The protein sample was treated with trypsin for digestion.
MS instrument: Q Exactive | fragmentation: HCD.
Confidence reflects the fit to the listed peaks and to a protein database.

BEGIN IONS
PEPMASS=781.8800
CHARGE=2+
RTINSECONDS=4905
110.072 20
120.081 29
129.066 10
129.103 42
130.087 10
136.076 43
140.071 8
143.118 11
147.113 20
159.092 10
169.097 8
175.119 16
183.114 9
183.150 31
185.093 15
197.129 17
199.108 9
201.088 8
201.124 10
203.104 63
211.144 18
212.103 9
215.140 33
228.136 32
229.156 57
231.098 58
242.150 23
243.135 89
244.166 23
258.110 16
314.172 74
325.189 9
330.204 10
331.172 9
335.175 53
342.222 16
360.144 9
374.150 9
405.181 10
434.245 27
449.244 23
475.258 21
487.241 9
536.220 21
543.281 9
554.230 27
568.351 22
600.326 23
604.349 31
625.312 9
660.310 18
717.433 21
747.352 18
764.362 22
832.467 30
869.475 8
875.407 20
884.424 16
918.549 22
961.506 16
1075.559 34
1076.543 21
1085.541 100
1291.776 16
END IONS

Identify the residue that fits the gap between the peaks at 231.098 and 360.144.
The step is 129.046; glutamate (E) has residue mass 129.043 and matches it.

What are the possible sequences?
1. TEEQNEDLGLVGMK (very strong)

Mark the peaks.
| m/z | ion |
|---|---|
| 147.11 | y1 +K |
| 335.18 | y3 +GM |
| 434.25 | y4 +V |
| 604.35 | y6 +GL |
| 717.43 | y7 +L |
| 832.47 | y8 +D |
| 961.51 | y9 +E |
| 1075.56 | y10 +N |
| 231.10 | b2 +TE |
| 360.14 | b3 +E |
| 129.10 | y1-H2O |
| 130.09 | y1-NH3 |
| 203.10 | a2 |

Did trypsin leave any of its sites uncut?
None present.

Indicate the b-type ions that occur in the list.
b2 and b3.

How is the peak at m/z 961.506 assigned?
The peak at m/z 961.506 is the ion y9, which here means the last 9 residues (EDLGLVGMK), charge 1+.

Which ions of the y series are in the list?
y1, y3, y4, y6, y7, y8, y9 and y10.